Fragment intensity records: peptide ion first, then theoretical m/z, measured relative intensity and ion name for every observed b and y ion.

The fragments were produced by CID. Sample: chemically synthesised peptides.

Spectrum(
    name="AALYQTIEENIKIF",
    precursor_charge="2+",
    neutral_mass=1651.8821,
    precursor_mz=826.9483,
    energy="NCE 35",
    peakList=[
    (256.166, 1, "b3"),
    (279.170, 9, "y2"),
    (407.265, 18, "y3"),
    (419.229, 4, "b4"),
    (520.349, 4, "y4"),
    (547.287, 7, "b5"),
    (617.838, 2, "y10++"),
    (634.392, 8, "y5"),
    (648.335, 5, "b6"),
    (687.867, 22, "b12++"),
    (699.369, 7, "y11++"),
    (744.409, 100, "b13++"),
    (755.911, 2, "y12++"),
    (761.419, 21, "b7"),
    (763.435, 14, "y6"),
    (791.430, 2, "y13++"),
    (890.462, 8, "b8"),
    (892.477, 16, "y7"),
    (1005.562, 7, "y8"),
    (1019.504, 9, "b9"),
    (1106.609, 12, "y9"),
    (1133.547, 6, "b10"),
    (1234.668, 7, "y10"),
    (1246.631, 75, "b11"),
    (1374.726, 29, "b12"),
    (1397.731, 2, "y11"),
    (1487.810, 2, "b13")
]
)

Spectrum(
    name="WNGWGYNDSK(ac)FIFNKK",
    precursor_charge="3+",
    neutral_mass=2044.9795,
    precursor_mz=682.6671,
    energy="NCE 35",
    peakList=[
    (301.130, 8, "b2"),
    (325.205, 1, "y5++"),
    (358.151, 4, "b3"),
    (389.251, 1, "y3"),
    (398.739, 2, "y6++"),
    (483.792, 3, "y7++"),
    (527.308, 14, "y8++"),
    (536.319, 5, "y4"),
    (544.230, 3, "b4"),
    (584.822, 8, "y9++"),
    (601.252, 2, "b5"),
    (625.765, 2, "b10++"),
    (641.843, 16, "y10++"),
    (649.403, 3, "y5"),
    (699.299, 1, "b11++"),
    (723.375, 31, "y11++"),
    (751.886, 100, "y12++"),
    (796.472, 3, "y6"),
    (844.925, 51, "y13++"),
    (873.436, 100, "y14++"),
    (930.457, 27, "y15++"),
    (950.444, 23, "b15++"),
    (993.385, 1, "b8"),
    (1053.609, 1, "y8"),
    (1080.417, 1, "b9")
]
)

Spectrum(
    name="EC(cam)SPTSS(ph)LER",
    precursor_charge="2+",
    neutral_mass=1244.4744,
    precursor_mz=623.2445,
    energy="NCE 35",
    peakList=[
    (175.119, 3, "y1"),
    (290.081, 11, "b2"),
    (304.162, 30, "y2"),
    (377.113, 17, "b3"),
    (386.665, 9, "y6++"),
    (417.246, 15, "y3"),
    (435.192, 79, "y7++"),
    (478.708, 47, "y8++"),
    (558.723, 14, "y9++"),
    (575.213, 5, "b5"),
    (584.244, 42, "y4"),
    (671.276, 34, "y5"),
    (772.324, 15, "y6"),
    (869.376, 100, "y7"),
    (942.327, 1, "b8"),
    (956.408, 37, "y8"),
    (1071.370, 4, "b9")
]
)

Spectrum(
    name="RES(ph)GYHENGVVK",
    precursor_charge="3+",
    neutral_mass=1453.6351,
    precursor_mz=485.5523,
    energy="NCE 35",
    peakList=[
    (286.151, 2, "b2"),
    (391.711, 2, "y7++"),
    (453.149, 100, "b3"),
    (473.243, 2, "y8++"),
    (501.754, 1, "y9++"),
    (645.357, 1, "y6")
]
)

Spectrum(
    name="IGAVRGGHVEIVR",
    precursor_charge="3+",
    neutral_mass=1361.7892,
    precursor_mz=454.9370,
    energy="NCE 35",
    peakList=[
    (171.113, 3, "b2"),
    (175.119, 2, "y1"),
    (242.150, 2, "b3"),
    (274.187, 2, "y2"),
    (308.195, 4, "y5++"),
    (374.714, 36, "b8++"),
    (376.724, 3, "y6++"),
    (387.271, 15, "y3"),
    (424.248, 19, "b9++"),
    (433.746, 1, "y8++"),
    (488.770, 10, "b10++"),
    (511.796, 4, "y9++"),
    (516.314, 35, "y4"),
    (545.312, 5, "b11++"),
    (561.331, 17, "y10++"),
    (596.849, 43, "y11++"),
    (611.362, 2, "b7"),
    (615.382, 21, "y5"),
    (625.360, 100, "y12++"),
    (748.421, 13, "b8")
]
)

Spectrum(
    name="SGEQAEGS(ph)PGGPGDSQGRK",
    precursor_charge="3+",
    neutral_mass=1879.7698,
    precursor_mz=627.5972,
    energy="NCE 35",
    peakList=[
    (274.103, 14, "b3"),
    (288.167, 6, "y5++"),
    (345.680, 2, "y6++"),
    (360.235, 2, "y3"),
    (402.162, 18, "b4"),
    (422.717, 10, "y8++"),
    (451.228, 7, "y9++"),
    (473.199, 18, "b5"),
    (479.739, 4, "y10++"),
    (488.294, 2, "y4"),
    (528.265, 65, "y11++"),
    (575.326, 8, "y5"),
    (602.242, 20, "b6"),
    (611.764, 10, "y12++"),
    (640.275, 46, "y13++"),
    (659.263, 1, "b7"),
    (704.796, 51, "y14++"),
    (740.315, 100, "y15++"),
    (747.374, 7, "y7"),
    (804.344, 16, "y16++"),
    (826.261, 1, "b8"),
    (844.427, 2, "y8"),
    (867.839, 3, "b18++"),
    (868.865, 6, "y17++"),
    (897.376, 4, "y18++"),
    (901.449, 1, "y9"),
    (1055.523, 4, "y11"),
    (1306.458, 1, "b14")
]
)

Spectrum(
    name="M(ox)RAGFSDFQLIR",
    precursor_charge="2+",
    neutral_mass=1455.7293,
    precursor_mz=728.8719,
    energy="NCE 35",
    peakList=[
    (288.203, 2, "y2"),
    (304.144, 2, "b2"),
    (401.287, 3, "y3"),
    (513.274, 1, "y8++"),
    (528.732, 3, "b9++"),
    (529.346, 4, "y4"),
    (541.785, 3, "y9++"),
    (577.304, 1, "y10++"),
    (579.271, 2, "b5"),
    (585.274, 4, "b10++"),
    (641.816, 1, "b11++"),
    (655.354, 5, "y11++"),
    (666.303, 4, "b6"),
    (676.414, 100, "y5"),
    (781.330, 58, "b7"),
    (791.441, 2, "y6"),
    (878.473, 6, "y7"),
    (928.398, 2, "b8"),
    (1025.542, 2, "y8"),
    (1056.457, 4, "b9"),
    (1082.563, 7, "y9"),
    (1153.600, 15, "y10"),
    (1169.541, 4, "b10"),
    (1282.625, 9, "b11")
]
)

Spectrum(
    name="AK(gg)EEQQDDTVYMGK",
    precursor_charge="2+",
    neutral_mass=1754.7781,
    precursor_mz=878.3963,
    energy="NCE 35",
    peakList=[
    (314.182, 17, "b2"),
    (335.175, 28, "y3"),
    (407.194, 1, "y7++"),
    (443.225, 21, "b3"),
    (498.238, 100, "y4"),
    (528.737, 3, "y9++"),
    (572.267, 15, "b4"),
    (597.307, 18, "y5"),
    (629.781, 2, "b10++"),
    (657.288, 3, "y11++"),
    (698.354, 38, "y6"),
    (700.326, 17, "b5"),
    (711.313, 3, "b11++"),
    (721.809, 1, "y12++"),
    (776.833, 1, "b12++"),
    (805.344, 2, "b13++"),
    (813.381, 36, "y7"),
    (828.385, 18, "b6"),
    (842.878, 21, "y13++"),
    (928.408, 45, "y8"),
    (943.412, 19, "b7"),
    (1056.467, 37, "y9"),
    (1058.438, 24, "b8"),
    (1159.486, 11, "b9"),
    (1184.525, 32, "y10"),
    (1258.555, 74, "b10"),
    (1313.568, 45, "y11"),
    (1421.618, 36, "b11"),
    (1442.610, 75, "y12"),
    (1552.658, 39, "b12"),
    (1609.680, 6, "b13")
]
)

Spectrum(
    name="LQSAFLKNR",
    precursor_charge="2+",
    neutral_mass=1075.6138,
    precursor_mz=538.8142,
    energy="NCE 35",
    peakList=[
    (175.119, 2, "y1"),
    (242.150, 20, "b2"),
    (289.162, 8, "y2"),
    (329.182, 5, "b3"),
    (339.208, 3, "y5++"),
    (374.727, 1, "y6++"),
    (400.219, 3, "b4"),
    (417.257, 16, "y3"),
    (418.243, 40, "y7++"),
    (482.272, 22, "y8++"),
    (530.341, 74, "y4"),
    (547.287, 1, "b5"),
    (660.372, 4, "b6"),
    (677.409, 26, "y5"),
    (748.446, 17, "y6"),
    (788.466, 2, "b7"),
    (835.478, 100, "y7"),
    (902.509, 2, "b8"),
    (963.537, 1, "y8")
]
)

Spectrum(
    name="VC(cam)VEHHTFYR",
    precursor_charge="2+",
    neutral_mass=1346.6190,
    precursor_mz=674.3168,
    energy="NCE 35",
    peakList=[
    (260.106, 25, "b2"),
    (338.182, 9, "y2"),
    (359.175, 14, "b3"),
    (362.182, 2, "y5++"),
    (381.671, 1, "b6++"),
    (430.712, 13, "y6++"),
    (432.195, 1, "b7++"),
    (485.251, 32, "y3"),
    (488.217, 10, "b4"),
    (495.233, 4, "y7++"),
    (505.729, 2, "b8++"),
    (544.767, 58, "y8++"),
    (586.298, 56, "y4"),
    (587.261, 10, "b9++"),
    (625.276, 100, "b5"),
    (723.357, 92, "y5"),
    (762.335, 28, "b6"),
    (860.416, 85, "y6"),
    (863.383, 13, "b7"),
    (989.459, 50, "y7"),
    (1010.451, 8, "b8"),
    (1088.527, 46, "y8"),
    (1173.515, 15, "b9")
]
)

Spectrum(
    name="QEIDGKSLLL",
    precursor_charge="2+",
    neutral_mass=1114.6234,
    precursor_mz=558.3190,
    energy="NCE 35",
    peakList=[
    (245.186, 45, "y2"),
    (258.108, 27, "b2"),
    (358.270, 3, "y3"),
    (371.193, 22, "b3"),
    (373.226, 3, "y7++"),
    (429.768, 35, "y8++"),
    (436.230, 5, "b8++"),
    (445.302, 15, "y4"),
    (486.219, 8, "b4"),
    (492.772, 88, "b9++"),
    (543.241, 4, "b5"),
    (573.397, 9, "y5"),
    (630.419, 70, "y6"),
    (671.336, 5, "b6"),
    (745.445, 100, "y7"),
    (858.529, 61, "y8"),
    (871.452, 18, "b8"),
    (984.536, 11, "b9"),
    (987.572, 1, "y9")
]
)

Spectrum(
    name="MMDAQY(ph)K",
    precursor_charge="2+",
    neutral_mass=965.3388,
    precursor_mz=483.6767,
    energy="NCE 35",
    peakList=[
    (263.088, 19, "b2"),
    (378.115, 11, "b3"),
    (390.142, 4, "y2"),
    (418.156, 6, "y6++"),
    (449.152, 3, "b4"),
    (518.201, 7, "y3"),
    (577.211, 2, "b5"),
    (589.238, 18, "y4"),
    (704.265, 100, "y5"),
    (820.241, 2, "b6"),
    (835.306, 26, "y6")
]
)